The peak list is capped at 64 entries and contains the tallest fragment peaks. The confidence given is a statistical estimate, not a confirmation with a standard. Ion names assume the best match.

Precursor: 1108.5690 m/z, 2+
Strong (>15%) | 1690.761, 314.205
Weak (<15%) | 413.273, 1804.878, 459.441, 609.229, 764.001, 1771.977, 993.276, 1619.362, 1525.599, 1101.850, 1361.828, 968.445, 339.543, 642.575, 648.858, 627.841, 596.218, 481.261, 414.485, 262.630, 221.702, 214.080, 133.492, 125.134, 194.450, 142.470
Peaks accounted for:
1690.76 → y13
314.21 → b3
413.27 → b4
Candidate sequences:
  SLLVLPPIFYEENESFYR (prob. 60%)

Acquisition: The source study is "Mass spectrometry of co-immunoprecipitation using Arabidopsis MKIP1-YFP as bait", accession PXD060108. The sample comes from Arabidopsis thaliana. Protease: trypsin. What were the spectra measured on? Q Exactive. Fragments with a clear isotope pattern were recalculated as singly charged ions.